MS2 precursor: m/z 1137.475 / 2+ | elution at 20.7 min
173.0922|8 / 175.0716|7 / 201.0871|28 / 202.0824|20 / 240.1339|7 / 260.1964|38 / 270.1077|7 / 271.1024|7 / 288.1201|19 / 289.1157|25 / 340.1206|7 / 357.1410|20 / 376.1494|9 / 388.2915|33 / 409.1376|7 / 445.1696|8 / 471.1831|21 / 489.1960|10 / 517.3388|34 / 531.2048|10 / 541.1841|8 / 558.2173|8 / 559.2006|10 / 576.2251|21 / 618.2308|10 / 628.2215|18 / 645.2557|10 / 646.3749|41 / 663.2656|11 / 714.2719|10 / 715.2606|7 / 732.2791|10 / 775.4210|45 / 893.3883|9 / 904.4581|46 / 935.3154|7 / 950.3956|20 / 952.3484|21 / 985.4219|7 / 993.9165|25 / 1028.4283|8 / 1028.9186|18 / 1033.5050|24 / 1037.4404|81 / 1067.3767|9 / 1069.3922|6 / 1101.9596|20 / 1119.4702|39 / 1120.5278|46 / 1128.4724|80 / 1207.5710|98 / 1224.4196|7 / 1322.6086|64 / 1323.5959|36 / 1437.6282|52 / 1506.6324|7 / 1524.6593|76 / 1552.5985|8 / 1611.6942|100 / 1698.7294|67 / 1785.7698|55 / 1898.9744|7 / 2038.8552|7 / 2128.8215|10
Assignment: AESSNSSSSDDSSEEEEEKLK (99%)
Matched intensity: 87% | Bonds covered: 19 of 20 | Protein match: Nucleolar and coiled-body phosphoprotein 1 (NOLC1, Q14978) | Protein positions: 514-534 | Organism: Homo sapiens
Peak assignments: a2 = 173.0922, internal-SS = 175.0716, b2 = 201.0871, internal-SN = 202.0824, y2 = 260.1964, b3-H2O = 270.1077, internal-SSN-H2O = 271.1024, b3 = 288.1201, internal-SSN = 289.1157, b4-H2O = 357.1410, internal-SSNS = 376.1494, y3 = 388.2915, b5-H2O = 471.1831, b5 = 489.1960, y4 = 517.3388, b6-H2O = 558.2173, b6-NH3 = 559.2006, b6 = 576.2251, b7-H2O = 645.2557, y5 = 646.3749, b7 = 663.2656, b8-H2O = 732.2791, y6 = 775.4210, y16^2+ = 893.3883, y7 = 904.4581, b10-NH3 = 935.3154, y17^2+ = 950.3956, b10 = 952.3484, y18-NH3^2+ = 985.4219, y18^2+ = 993.9165, y19-H2O^2+ = 1028.4283, y19-NH3^2+ = 1028.9186, y8 = 1033.5050, y19^2+ = 1037.4404, b11 = 1067.3767, y20^2+ = 1101.9596, y9 = 1120.5278, precursor-H2O^2+ = 1128.4724, y10 = 1207.5710, b13-NH3 = 1224.4196, y11 = 1322.6086, y12 = 1437.6282, y13-H2O = 1506.6324, y13 = 1524.6593, y14 = 1611.6942, y15 = 1698.7294, y16 = 1785.7698

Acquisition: The biological source of the sample is Homo sapiens. Sample conditions: treatment: SP1 motif DNA; method: label-free; digestion: trypsin and LysC. Digested with trypsin. Peptides were fragmented with HCD.